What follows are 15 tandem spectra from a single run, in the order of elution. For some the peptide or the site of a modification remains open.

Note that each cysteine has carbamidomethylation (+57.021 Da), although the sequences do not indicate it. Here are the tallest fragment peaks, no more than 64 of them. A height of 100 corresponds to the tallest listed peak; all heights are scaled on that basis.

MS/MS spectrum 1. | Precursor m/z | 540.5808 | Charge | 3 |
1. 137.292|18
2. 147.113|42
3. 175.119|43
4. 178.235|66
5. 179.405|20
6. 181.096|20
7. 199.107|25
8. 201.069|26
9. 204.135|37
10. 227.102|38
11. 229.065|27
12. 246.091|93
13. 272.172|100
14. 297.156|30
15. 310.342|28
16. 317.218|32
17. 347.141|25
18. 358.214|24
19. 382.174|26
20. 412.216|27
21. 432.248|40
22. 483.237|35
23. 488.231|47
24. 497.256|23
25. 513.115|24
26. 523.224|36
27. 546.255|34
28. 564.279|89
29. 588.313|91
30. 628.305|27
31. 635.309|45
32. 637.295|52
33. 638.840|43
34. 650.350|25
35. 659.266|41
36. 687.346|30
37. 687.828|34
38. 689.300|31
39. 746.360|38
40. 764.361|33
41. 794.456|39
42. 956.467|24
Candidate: MNTPSQS(+79.97)PHKDLGK (prob. 85%); MNTPS(+79.97)QSPHKDLGK (prob. 10%)
These differ only in where the modification sits.
Modified residues: phosphorylation on S7; Elemental formula: C64H107N20O25PS; Calculated mass: 1618.7175 Da
Annotated peaks for the leading candidate: {"y1": 147.113, "y2": 204.135, "y3": 317.218, "y4": 432.248, "y7": 794.456, "y11(2+)": 637.295, "y12(2+)": 687.828, "b2": 246.091, "b3": 347.141, "y11-H3PO4(2+)": 588.313, "y11-H2O(2+)": 628.305, "y12-H3PO4(2+)": 638.840, "b2-NH3": 229.065}

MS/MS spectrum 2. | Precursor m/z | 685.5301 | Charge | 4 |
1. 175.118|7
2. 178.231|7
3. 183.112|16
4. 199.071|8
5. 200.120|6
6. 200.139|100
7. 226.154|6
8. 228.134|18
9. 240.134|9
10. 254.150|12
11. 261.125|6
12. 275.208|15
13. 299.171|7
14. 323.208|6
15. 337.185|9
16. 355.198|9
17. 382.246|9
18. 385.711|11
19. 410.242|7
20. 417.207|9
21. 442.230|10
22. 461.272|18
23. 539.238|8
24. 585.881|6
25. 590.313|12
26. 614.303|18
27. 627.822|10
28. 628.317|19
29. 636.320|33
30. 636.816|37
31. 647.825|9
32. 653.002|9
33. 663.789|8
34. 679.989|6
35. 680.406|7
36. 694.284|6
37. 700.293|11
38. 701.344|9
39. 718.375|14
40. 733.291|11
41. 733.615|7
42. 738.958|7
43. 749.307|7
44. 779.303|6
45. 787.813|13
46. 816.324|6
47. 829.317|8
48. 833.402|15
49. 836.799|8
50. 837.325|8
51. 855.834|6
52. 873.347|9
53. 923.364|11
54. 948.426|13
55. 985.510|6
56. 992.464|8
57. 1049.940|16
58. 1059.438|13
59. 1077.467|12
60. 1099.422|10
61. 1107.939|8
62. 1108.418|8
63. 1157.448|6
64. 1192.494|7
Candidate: NLAKPGVTSTS(+79.97)DS(+79.97)EDEDDQEGEKK (prob. 45%); NLAKPGVTS(+79.97)TS(+79.97)DSEDEDDQEGEKK (prob. 10%); NLAKPGVT(+79.97)S(+79.97)TSDSEDEDDQEGEKK (prob. 5%); NLAKPGVT(+79.97)STS(+79.97)DSEDEDDQEGEKK (prob. 5%)
These differ only in where the modification sits.
Annotated peaks for the leading candidate: {"y2": 275.208, "y4": 461.272, "y5": 590.313, "y6": 718.375, "y7": 833.402, "y7(2+)": 417.207, "y8": 948.426, "y9": 1077.467, "y9(2+)": 539.238, "y10": 1192.494, "b2": 228.134, "b3": 299.171, "b7": 680.406, "y6-NH3": 701.344, "y14-H3PO4(2+)": 836.799, "y20-H3PO4(2+)": 1107.939, "b4-NH3": 410.242, "b5-NH3(2+)": 254.150, "a2": 200.139, "internal-KP": 226.154, "internal-PGVT": 355.198, "internal-KPGV": 382.246, "internal-PGVTS": 442.230}

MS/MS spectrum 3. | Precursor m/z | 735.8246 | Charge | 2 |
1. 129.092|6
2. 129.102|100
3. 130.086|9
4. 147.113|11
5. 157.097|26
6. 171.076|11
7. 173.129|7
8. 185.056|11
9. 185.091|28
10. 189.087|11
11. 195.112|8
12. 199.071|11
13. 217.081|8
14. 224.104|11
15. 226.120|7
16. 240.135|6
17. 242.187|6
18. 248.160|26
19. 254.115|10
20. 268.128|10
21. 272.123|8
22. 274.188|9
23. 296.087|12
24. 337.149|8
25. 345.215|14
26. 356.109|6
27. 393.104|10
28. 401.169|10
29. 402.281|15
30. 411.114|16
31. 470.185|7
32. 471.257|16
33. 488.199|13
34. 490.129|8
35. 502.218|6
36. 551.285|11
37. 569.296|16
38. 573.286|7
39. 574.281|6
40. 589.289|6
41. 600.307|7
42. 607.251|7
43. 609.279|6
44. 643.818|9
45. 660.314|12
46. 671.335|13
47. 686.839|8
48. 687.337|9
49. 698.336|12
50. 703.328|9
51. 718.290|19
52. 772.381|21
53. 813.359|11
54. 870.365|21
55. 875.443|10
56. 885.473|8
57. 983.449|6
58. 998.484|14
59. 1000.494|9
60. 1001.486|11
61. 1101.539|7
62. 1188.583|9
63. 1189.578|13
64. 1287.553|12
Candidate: SPSTDITAEGS(+79.97)PTK (prob. 99%)
Modified residues: phosphorylation on S11; Elemental formula: C57H96N15O28P; Calculated mass: 1469.6287 Da
Annotated peaks: {"y1": 147.113, "y2": 248.160, "y3": 345.215, "y8": 870.365, "y9": 983.449, "b2": 185.091, "b3": 272.123, "b5": 488.199, "y1-H2O": 129.102, "y1-NH3": 130.086, "y5-H3PO4": 471.257, "y6-H3PO4": 600.307, "y7-H3PO4": 671.335, "y8-H3PO4": 772.381, "y9-H3PO4": 885.473, "y10-H3PO4": 1000.494, "y11-H3PO4": 1101.539, "y11-H3PO4(2+)": 551.285, "y12-H3PO4": 1188.583, "b3-H2O": 254.115, "b5-H2O": 470.185, "a2": 157.097, "precursor-H3PO4(2+)": 686.839, "internal-PSTD": 401.169, "precursor-H3PO4(2+) 13C": 687.337}

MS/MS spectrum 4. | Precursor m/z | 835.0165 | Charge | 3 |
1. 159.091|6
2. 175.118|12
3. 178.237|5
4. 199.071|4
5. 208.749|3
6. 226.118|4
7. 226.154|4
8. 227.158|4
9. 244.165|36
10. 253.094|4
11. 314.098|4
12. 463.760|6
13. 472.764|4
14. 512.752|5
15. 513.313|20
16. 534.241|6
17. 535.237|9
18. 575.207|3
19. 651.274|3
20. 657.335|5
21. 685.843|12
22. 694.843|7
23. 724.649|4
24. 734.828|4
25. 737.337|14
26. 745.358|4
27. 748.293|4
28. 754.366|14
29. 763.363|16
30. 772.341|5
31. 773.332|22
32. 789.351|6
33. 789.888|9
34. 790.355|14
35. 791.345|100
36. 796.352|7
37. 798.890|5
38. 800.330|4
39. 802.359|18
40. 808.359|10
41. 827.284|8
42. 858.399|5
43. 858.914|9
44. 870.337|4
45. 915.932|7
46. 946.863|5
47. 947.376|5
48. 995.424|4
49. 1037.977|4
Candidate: DSEGWDHAHGGGTGDTSRS(+79.97)PAGLR (prob. 65%); DSEGWDHAHGGGTGDTS(+79.97)RSPAGLR (prob. 15%); DSEGWDHAHGGGTGDT(+79.97)SRSPAGLR (prob. 5%)
These differ only in where the modification sits.
Annotated peaks for the leading candidate: {"y1": 175.118, "y5": 513.313, "y9(2+)": 512.752, "y15(2+)": 734.828, "y21(3+)": 724.649, "b5": 575.207, "b7": 827.284, "y9-H3PO4(2+)": 463.760, "y14-H3PO4(2+)": 657.335, "y15-H3PO4(2+)": 685.843, "y16-H3PO4(2+)": 754.366, "y17-H3PO4(2+)": 789.888, "y19-H3PO4(2+)": 915.932, "b3-H2O": 314.098, "b19-H3PO4(2+)": 946.863, "precursor-H3PO4(3+)": 802.359, "internal-PAG": 226.118, "imm(W)": 159.091}

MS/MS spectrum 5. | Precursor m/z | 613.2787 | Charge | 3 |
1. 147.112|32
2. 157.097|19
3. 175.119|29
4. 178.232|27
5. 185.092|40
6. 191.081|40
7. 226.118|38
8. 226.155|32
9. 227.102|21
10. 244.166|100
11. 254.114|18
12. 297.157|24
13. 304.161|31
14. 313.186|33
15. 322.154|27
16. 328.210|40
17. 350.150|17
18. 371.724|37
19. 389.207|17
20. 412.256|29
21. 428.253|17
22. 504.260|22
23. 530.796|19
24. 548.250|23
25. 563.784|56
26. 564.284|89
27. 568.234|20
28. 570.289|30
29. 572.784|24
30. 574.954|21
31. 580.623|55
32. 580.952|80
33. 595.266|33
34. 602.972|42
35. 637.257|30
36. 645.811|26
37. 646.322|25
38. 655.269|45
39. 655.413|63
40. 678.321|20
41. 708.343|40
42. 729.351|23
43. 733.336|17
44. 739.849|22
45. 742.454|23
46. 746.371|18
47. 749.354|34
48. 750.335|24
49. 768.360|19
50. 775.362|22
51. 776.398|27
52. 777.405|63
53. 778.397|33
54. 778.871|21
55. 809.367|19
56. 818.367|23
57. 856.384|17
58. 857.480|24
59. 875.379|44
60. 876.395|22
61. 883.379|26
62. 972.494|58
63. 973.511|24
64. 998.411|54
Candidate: S(+79.97)PSADQSLDDSPSKVPK (prob. 65%); SPS(+79.97)ADQSLDDSPSKVPK (prob. 30%)
These differ only in where the modification sits.
Annotated peaks for the leading candidate: {"y1": 147.112, "y2": 244.166, "y6": 655.413, "y6(2+)": 328.210, "y7": 742.454, "y7(2+)": 371.724, "y8": 857.480, "y9": 972.494, "y13(2+)": 708.343, "y2-H2O": 226.155, "y15-NH3(2+)": 778.871, "b3-H3PO4": 254.114, "b6-H3PO4": 568.234, "b7-H3PO4": 655.269, "b8-H3PO4": 768.360, "b9-H3PO4": 883.379, "b10-H3PO4": 998.411, "precursor-H3PO4(3+)": 580.623, "internal-PSK": 313.186, "internal-PSKV": 412.256}

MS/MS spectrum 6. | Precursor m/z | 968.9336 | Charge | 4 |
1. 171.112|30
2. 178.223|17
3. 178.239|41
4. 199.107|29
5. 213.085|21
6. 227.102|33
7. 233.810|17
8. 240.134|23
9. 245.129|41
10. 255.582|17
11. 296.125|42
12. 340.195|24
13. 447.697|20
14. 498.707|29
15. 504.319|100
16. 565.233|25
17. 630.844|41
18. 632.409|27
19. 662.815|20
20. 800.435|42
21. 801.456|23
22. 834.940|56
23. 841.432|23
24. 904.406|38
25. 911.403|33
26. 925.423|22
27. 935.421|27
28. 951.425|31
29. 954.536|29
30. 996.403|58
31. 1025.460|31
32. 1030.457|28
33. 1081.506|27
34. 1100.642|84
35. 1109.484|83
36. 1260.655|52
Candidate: TPDGGHSSQEIKSETSS(+79.97)NPSS(+79.97)PEICPNKEKPFIK (prob. 20%); TPDGGHSSQEIKSETS(+79.97)SNPSS(+79.97)PEICPNKEKPFIK (prob. 20%); TPDGGHSSQEIKSETSSNPS(+79.97)S(+79.97)PEICPNKEKPFIK (prob. 15%); TPDGGHSSQEIKS(+79.97)ETSSNPSS(+79.97)PEICPNKEKPFIK (prob. 10%)
These differ only in where the modification sits.
Annotated peaks for the leading candidate: {"y4": 504.319, "y5": 632.409, "y9": 1100.642, "y10": 1260.655, "y10(2+)": 630.844, "y13(2+)": 800.435, "b2": 199.107, "b6": 565.233, "b10": 996.403, "b10(2+)": 498.707, "b11": 1109.484, "b13(2+)": 662.815, "y14-H3PO4(2+)": 834.940, "b3-H2O": 296.125, "a2": 171.112, "internal-PD": 213.085, "internal-PE": 227.102, "internal-PF": 245.129}

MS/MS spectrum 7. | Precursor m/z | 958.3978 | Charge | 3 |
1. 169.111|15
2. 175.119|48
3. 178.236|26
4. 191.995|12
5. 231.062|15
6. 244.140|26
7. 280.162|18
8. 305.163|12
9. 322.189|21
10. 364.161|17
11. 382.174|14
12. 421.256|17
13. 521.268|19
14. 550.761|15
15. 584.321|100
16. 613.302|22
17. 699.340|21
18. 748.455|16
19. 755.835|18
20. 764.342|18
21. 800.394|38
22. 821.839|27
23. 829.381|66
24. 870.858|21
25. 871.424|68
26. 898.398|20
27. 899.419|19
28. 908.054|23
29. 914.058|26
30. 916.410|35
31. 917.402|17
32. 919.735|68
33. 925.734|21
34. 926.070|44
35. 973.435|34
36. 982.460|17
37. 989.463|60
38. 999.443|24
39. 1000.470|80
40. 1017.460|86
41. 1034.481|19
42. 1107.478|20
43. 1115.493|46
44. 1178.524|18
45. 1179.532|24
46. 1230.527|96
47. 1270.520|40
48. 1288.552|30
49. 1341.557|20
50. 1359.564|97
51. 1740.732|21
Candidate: RSPQGSSESTS(+79.97)SDKEDDEATDYVFR (prob. 50%); RSPQGSSESTSS(+79.97)DKEDDEATDYVFR (prob. 45%)
These differ only in where the modification sits.
Annotated peaks for the leading candidate: {"y1": 175.119, "y2": 322.189, "y3": 421.256, "y4": 584.321, "y5": 699.340, "y6": 800.394, "y7": 871.424, "y8": 1000.470, "y9": 1115.493, "y10": 1230.527, "y11": 1359.564, "b2": 244.140, "b6": 613.302, "b8": 829.381, "b9": 916.410, "b10": 1017.460, "y2-NH3": 305.163, "y8-H2O": 982.460, "y11-H2O": 1341.557, "b9-H2O": 898.398, "b10-H2O": 999.443, "b13-H3PO4": 1288.552, "a10": 989.463, "precursor-H3PO4(3+)": 925.734, "internal-DD": 231.062, "precursor-H3PO4(3+) 13C": 926.070}

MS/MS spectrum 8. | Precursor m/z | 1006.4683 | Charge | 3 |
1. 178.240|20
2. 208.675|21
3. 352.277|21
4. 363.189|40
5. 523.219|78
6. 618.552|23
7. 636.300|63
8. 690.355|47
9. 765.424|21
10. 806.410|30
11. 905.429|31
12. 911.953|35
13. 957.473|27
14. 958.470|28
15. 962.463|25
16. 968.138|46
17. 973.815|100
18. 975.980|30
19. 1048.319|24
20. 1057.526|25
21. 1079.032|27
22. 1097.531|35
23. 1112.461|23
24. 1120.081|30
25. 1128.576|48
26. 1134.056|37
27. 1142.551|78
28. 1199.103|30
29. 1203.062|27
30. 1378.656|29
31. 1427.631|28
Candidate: RRPVSVS(+79.97)PSSSQEISENQYAVICSEK (prob. 40%); RRPVSVSPS(+79.97)SSQEISENQYAVICSEK (prob. 15%); RRPVSVSPSSS(+79.97)QEISENQYAVICSEK (prob. 15%); RRPVSVSPSS(+79.97)SQEISENQYAVICSEK (prob. 15%)
These differ only in where the modification sits.
Annotated peaks for the leading candidate: {"y3": 363.189, "y4": 523.219, "y5": 636.300, "y7": 806.410, "y9": 1097.531, "y12": 1427.631, "b13-H3PO4(2+)": 690.355, "b17-H3PO4(2+)": 911.953, "b18-H3PO4(2+)": 975.980, "b19-H3PO4(2+)": 1057.526, "b22-H3PO4(2+)": 1199.103, "precursor-H3PO4(3+)": 973.815}

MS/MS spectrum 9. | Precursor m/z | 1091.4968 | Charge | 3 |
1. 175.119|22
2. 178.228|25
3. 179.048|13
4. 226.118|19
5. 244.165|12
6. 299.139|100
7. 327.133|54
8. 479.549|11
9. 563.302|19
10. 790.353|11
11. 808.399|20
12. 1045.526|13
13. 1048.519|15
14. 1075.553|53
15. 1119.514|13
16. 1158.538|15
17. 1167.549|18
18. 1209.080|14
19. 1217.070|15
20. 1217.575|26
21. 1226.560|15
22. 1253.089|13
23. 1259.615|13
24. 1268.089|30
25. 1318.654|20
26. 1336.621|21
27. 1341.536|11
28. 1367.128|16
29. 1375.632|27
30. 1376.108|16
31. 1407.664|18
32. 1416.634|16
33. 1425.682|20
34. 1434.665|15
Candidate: YYVNTTTNETTWERPSSS(+79.97)PGISASPGPHR (prob. 60%); YYVNTTTNETTWERPS(+79.97)SSPGISASPGPHR (prob. 10%); YYVNTTTNETTWERPSS(+79.97)SPGISASPGPHR (prob. 5%)
These differ only in where the modification sits.
Annotated peaks for the leading candidate: {"y1": 175.119, "y5": 563.302, "y8": 808.399, "y11": 1075.553, "y14": 1416.634, "y21(2+)": 1158.538, "y25(2+)": 1367.128, "b2": 327.133, "y14-H3PO4": 1318.654, "y23-H3PO4(2+)": 1217.070, "a2": 299.139, "y23-H3PO4(2+) 13C": 1217.575}

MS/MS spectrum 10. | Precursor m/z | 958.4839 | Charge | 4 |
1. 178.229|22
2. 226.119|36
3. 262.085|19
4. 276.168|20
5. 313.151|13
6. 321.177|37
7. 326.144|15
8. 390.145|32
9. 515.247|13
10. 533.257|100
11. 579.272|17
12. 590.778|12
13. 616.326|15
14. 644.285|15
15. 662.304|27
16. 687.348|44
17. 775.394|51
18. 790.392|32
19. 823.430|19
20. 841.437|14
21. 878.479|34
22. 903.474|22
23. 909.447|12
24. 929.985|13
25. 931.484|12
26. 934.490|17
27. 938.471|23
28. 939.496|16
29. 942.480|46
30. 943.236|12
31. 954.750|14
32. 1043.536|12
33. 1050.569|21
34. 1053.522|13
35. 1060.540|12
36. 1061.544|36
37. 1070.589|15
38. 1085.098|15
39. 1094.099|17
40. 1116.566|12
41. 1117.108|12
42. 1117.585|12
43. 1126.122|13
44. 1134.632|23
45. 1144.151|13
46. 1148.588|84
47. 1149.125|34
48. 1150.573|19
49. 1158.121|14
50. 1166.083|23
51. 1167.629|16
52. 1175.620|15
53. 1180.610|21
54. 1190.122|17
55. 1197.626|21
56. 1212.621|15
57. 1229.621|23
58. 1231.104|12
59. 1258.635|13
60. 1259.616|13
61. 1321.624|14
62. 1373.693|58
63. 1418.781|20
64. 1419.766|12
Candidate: M(+15.99)NQLLS(+79.97)RTPALSPQRPLTTQQPQSGTLKEPDSSK (prob. 40%); M(+15.99)NQLLSRT(+79.97)PALSPQRPLTTQQPQSGTLKEPDSSK (prob. 35%); M(+15.99)NQLLSRTPALS(+79.97)PQRPLTTQQPQSGTLKEPDSSK (prob. 10%)
These differ only in where the modification sits.
Annotated peaks for the leading candidate: {"y3": 321.177, "y5": 533.257, "y6": 662.304, "y7": 790.392, "y8": 903.474, "y10": 1061.544, "y11": 1148.588, "y13": 1373.693, "y13(2+)": 687.348, "b2": 262.085, "b3": 390.145, "b11": 1321.624, "b21(2+)": 1229.621, "y5-H2O": 515.247, "y6-H2O": 644.285, "y10-H2O": 1043.536, "y12-H2O": 1258.635, "y12-NH3": 1259.616, "b3-CH4SO": 326.144, "b7-H3PO4": 841.437, "b8-H3PO4": 942.480, "b21-H3PO4(2+)": 1180.610, "internal-PQ": 226.119, "internal-SPQ": 313.151}

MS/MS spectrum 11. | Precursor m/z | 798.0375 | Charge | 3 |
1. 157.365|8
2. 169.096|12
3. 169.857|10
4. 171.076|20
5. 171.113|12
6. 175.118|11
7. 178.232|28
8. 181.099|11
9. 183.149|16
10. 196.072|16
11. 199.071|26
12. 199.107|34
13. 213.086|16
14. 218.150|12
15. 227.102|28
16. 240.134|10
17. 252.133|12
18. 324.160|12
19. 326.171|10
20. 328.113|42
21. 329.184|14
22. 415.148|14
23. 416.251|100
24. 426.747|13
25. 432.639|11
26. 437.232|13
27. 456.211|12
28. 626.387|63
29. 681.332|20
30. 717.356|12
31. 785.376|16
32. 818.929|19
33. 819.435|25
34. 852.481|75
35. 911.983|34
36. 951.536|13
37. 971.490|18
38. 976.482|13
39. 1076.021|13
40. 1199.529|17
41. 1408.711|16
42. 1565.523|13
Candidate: GSS(+79.97)EESVDEDRGLVPEPLPTAK (prob. 50%); GS(+79.97)SEESVDEDRGLVPEPLPTAK (prob. 35%)
These differ only in where the modification sits.
Annotated peaks for the leading candidate: {"y2": 218.150, "y4": 416.251, "y6": 626.387, "y8": 852.481, "y8(2+)": 426.747, "y15(2+)": 818.929, "y17(2+)": 911.983, "internal-VPE": 326.171, "y15(2+) 13C": 819.435}

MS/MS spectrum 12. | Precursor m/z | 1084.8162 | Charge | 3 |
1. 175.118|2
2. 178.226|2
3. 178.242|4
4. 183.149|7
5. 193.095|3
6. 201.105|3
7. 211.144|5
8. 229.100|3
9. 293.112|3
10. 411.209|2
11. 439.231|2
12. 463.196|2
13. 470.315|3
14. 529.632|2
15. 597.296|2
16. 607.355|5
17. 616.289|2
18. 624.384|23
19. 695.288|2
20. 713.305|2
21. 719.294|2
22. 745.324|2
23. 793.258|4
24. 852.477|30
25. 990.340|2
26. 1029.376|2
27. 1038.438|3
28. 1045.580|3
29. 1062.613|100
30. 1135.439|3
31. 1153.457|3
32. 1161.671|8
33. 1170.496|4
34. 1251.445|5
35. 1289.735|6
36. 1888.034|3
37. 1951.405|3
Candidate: QRGSWDS(+79.97)QQDGSGYESDGAVPLPMPGPVVR (prob. 55%); QRGS(+79.97)WDSQQDGSGYESDGAVPLPMPGPVVR (prob. 30%)
These differ only in where the modification sits.
Annotated peaks for the leading candidate: {"y1": 175.118, "y4": 470.315, "y6": 624.384, "y8": 852.477, "y10": 1062.613, "y11": 1161.671, "y13": 1289.735, "b9": 1153.457, "y6-NH3": 607.355, "y10-NH3": 1045.580, "b4-H2O": 411.209, "b5-H2O": 597.296, "b6-NH3": 713.305, "b9-H2O": 1135.439, "b10-H3PO4": 1170.496, "b10-NH3": 1251.445, "internal-PL-CO": 183.149, "internal-PM-CO": 201.105, "internal-PL": 211.144, "internal-PM": 229.100, "internal-YE": 293.112}

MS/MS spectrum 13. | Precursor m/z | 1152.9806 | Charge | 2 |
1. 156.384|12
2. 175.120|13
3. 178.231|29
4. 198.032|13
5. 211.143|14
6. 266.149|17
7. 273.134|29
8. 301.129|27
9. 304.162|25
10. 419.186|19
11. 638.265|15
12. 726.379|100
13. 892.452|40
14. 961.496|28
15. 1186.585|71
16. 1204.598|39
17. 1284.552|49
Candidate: NWYQSMIPQS(+79.97)PS(+79.97)PPLDER (prob. 45%); NWYQS(+79.97)MIPQSPS(+79.97)PPLDER (prob. 35%); NWY(+79.97)QSMIPQSPS(+79.97)PPLDER (prob. 10%)
These differ only in where the modification sits.
Annotated peaks for the leading candidate: {"y1": 175.120, "y2": 304.162, "y3": 419.186, "y6": 726.379, "b2": 301.129, "y8-H3PO4": 892.452, "y11-H3PO4": 1284.552, "a2": 273.134, "internal-IP": 211.143}

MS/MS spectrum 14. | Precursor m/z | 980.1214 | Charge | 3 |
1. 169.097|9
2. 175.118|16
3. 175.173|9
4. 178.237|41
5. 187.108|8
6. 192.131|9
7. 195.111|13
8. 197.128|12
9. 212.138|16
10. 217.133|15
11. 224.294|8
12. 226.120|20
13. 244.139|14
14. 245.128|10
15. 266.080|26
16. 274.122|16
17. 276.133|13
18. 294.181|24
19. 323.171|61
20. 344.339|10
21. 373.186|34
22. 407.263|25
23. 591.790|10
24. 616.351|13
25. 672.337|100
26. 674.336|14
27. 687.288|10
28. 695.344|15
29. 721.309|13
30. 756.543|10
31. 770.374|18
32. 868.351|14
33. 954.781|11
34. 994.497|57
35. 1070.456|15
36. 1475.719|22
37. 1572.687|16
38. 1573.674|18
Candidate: RSS(+79.97)AGSLESNVEFQPFQPPQPPVLCS (prob. 25%); RSSAGS(+79.97)LESNVEFQPFQPPQPPVLCS (prob. 20%); RS(+79.97)SAGSLESNVEFQPFQPPQPPVLCS (prob. 15%)
These differ only in where the modification sits.
Annotated peaks for the leading candidate: {"y2": 266.080, "y6": 672.337, "y9": 994.497, "b2": 244.139, "b8": 868.351, "b14": 1572.687, "b7-H2O": 721.309, "b8-H3PO4": 770.374, "internal-PPV": 294.181, "internal-QPP": 323.171, "internal-FQP": 373.186, "internal-PPVL": 407.263, "internal-PFQPPQ": 695.344}

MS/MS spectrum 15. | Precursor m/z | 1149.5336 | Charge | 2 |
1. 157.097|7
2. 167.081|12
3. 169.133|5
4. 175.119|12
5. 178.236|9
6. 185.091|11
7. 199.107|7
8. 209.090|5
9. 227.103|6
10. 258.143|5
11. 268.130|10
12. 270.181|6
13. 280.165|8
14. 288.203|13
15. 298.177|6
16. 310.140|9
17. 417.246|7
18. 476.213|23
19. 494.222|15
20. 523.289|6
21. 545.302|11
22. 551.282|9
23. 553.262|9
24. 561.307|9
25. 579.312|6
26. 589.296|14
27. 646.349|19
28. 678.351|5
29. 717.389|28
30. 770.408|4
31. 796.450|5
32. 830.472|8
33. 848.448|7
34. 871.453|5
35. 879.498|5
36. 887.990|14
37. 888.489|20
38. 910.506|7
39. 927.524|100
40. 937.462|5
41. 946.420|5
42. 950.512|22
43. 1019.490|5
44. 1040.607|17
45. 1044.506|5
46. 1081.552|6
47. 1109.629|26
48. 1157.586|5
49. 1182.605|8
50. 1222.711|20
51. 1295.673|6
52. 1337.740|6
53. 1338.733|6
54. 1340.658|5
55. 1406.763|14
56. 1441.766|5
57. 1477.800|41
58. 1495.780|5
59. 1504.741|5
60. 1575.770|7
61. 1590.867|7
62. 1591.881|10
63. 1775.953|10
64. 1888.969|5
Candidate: EPTPSIAS(+79.97)DIS(+79.97)LPIATQELR (prob. 95%)
Modified residues: phosphorylation on S8 and phosphorylation on S11; Elemental formula: C93H158N24O39P2; Calculated mass: 2297.0593 Da
Annotated peaks: {"y1": 175.119, "y2": 288.203, "y3": 417.246, "y4": 545.302, "y5": 646.349, "y6": 717.389, "y7": 830.472, "y8": 927.524, "y9": 1040.607, "b2": 227.103, "y8-NH3": 910.506, "y10-H3PO4": 1109.629, "y11-H3PO4": 1222.711, "y12-H3PO4": 1337.740, "y13-H3PO4": 1504.741, "y14-H3PO4": 1575.770, "b2-H2O": 209.090, "b3-H2O": 310.140, "b5-H2O": 494.222, "b7-H2O": 678.351, "a2": 199.107, "internal-PS-CO": 157.097, "internal-PS-H2O": 167.081, "internal-PS": 185.091, "internal-PSI-H2O": 280.165, "internal-PSI": 298.177, "y12-H3PO4 13C": 1338.733}

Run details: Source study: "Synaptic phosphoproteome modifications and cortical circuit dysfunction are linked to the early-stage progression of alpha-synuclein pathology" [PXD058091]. Sampled organism(s): Mus musculus. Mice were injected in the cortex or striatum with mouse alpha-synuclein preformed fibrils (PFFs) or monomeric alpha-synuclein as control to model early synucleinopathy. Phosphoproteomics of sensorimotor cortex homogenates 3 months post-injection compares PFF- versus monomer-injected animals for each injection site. Recorded for this sample: strain: C57; material: sensorimotor cortex homogenate; treatment: alpha-synuclein preformed fibrils; time: 3 months post-injection; extract: phosphopeptide enrichment (PolyMAC). Digest: trypsin. Precursors were fragmented using HCD; instrument: Orbitrap Fusion Lumos.